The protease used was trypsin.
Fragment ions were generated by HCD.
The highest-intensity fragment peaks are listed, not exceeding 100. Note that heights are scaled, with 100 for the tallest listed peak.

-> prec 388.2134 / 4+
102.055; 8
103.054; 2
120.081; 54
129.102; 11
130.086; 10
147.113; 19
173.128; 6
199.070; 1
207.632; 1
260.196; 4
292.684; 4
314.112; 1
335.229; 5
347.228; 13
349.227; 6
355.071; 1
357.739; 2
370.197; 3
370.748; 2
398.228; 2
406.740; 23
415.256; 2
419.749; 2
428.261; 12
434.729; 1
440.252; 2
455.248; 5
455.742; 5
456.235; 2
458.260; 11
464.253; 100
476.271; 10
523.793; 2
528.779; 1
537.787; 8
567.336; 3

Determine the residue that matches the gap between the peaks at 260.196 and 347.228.
Gap 87.032: serine (S), residue mass 87.032.

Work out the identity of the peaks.
102.055 -> E immonium; 120.081 -> F immonium; 129.102 -> y1-H2O+; 130.086 -> y1-NH3+; 147.113 -> y1+; 207.632 -> b3++; 260.196 -> y2+; 292.684 -> b5++; 347.228 -> y3+; 349.227 -> b6++; 398.228 -> b7-NH3++; 406.740 -> b7++; 428.261 -> int(TRLG); 455.248 -> b8-H2O++; 455.742 -> b8-NH3++; 458.260 -> y4-H2O+; 464.253 -> b8++; 476.271 -> y4+; 528.779 -> b9-H2O++; 537.787 -> b9++; 567.336 -> b5-NH3+

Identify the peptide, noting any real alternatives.
RTRLGLDDFESLK
Probability correct: 99%

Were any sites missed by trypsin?
Total missed: 2 (after R1 and R3).

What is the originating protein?
Serine/threonine-protein kinase 38-like (STK38L, Q9Y2H1), residues 82 to 94.

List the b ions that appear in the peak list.
b3, b5, b6, b7, b8 and b9.

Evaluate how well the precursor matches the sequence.
Compared with the calculated m/z (388.2138), the error amounts to -1.0 ppm.